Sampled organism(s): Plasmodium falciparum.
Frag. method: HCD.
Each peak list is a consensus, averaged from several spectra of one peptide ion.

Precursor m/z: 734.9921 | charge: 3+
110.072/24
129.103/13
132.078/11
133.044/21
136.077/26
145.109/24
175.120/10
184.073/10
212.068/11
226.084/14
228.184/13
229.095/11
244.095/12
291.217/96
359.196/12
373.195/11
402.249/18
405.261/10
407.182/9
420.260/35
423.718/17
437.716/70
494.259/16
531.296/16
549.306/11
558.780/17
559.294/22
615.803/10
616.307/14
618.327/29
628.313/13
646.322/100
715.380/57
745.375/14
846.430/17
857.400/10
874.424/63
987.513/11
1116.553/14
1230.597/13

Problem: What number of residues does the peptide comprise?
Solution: Residue count: 14.

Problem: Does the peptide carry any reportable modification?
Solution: Affirmative: an iTRAQ 4-plex tag on the N-terminus, carbamidomethylation on C9, phosphorylation on S11 and an iTRAQ 4-plex tag on K14.

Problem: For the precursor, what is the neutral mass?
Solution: 2201.954 Da, where the mass equals 3 times (m/z − 1.00728).

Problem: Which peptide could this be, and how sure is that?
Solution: (itraq4)-REEWEIENC(cam)PS(ph)EEK(itraq4), 0.99

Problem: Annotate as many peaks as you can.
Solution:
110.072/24 unassigned
129.103/13 unassigned
132.078/11 unassigned
133.044/21 immonium C(cam)
136.077/26 unassigned
145.109/24 intact tag
175.120/10 unassigned
184.073/10 unassigned
212.068/11 unassigned
226.084/14 EN-H2O internal
228.184/13 unassigned
229.095/11 unassigned
244.095/12 EN internal
291.217/96 y1
359.196/12 unassigned
373.195/11 b4++
402.249/18 y2-H2O
405.261/10 unassigned
407.182/9 y5++
420.260/35 y2
423.718/17 unassigned
437.716/70 b5++
494.259/16 b6++
531.296/16 y3-H2O
549.306/11 y3
558.780/17 b7++
559.294/22 unassigned
615.803/10 b8++
616.307/14 b8++ iso1
618.327/29 y4-H3PO4
628.313/13 unassigned
646.322/100 unassigned
715.380/57 y5-H3PO4
745.375/14 b4
846.430/17 a5
857.400/10 b5-NH3
874.424/63 b5
987.513/11 b6
1116.553/14 b7
1230.597/13 b8

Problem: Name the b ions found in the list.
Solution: b4, b5, b6, b7 and b8.

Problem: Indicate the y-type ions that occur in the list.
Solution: y1, y2, y3 and y5.

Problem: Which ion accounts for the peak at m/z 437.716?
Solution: What appears at m/z 437.716 is b5++, namely the first 5 residues (REEWE), charge 2+.

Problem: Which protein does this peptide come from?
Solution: Vacuolar iron transporter (VIT, Q8I5I0), residues 112 to 125.